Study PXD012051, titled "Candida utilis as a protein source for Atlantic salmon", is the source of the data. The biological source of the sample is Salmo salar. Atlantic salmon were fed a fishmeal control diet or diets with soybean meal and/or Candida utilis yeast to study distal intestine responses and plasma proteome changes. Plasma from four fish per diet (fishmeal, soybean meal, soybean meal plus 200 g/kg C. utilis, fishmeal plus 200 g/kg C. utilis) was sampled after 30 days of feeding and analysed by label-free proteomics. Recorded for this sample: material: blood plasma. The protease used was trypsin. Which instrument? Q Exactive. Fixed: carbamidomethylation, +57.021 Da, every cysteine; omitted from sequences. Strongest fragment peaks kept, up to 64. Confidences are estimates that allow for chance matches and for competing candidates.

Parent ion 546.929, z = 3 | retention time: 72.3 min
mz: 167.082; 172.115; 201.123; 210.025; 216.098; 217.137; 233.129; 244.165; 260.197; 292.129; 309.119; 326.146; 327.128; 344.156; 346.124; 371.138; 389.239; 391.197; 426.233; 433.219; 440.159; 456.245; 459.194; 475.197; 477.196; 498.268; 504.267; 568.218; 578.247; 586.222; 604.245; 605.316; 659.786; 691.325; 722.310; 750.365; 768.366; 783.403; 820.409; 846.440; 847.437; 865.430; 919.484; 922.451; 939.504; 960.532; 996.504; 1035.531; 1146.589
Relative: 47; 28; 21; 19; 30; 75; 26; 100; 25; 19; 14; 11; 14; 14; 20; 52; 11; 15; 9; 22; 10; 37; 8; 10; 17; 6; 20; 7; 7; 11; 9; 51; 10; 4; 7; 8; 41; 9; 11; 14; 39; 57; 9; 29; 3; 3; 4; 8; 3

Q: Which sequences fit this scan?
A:
1) EMQSQLGPYTDELK | 0.99

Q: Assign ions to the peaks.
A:
* 260.20 = y2
* 326.15 = int. QSQ-18
* 344.16 = int. QSQ
* 346.12 = int. TDE
* 371.14 = b3-18
* 389.24 = y3
* 433.22 = y7^2
* 475.20 = int. MQSQ
* 477.20 = int. PYTD
* 504.27 = y4
* 604.25 = b5
* 605.32 = y5
* 750.37 = y6-18
* 865.43 = y7
* 922.45 = y8
* 1035.53 = y9

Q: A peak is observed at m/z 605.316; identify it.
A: m/z 605.316 is due to y5, that is, the last 5 residues (TDELK), charge 1+.

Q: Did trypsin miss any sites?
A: It has none.

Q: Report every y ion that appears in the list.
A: y2, y3, y4, y5, y7, y8 and y9.

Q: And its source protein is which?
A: Apolipoprotein A-IV-like (LOC106605691, A0A1S3RXT5), residues 173 to 186; number of other genes with the same peptide: 1.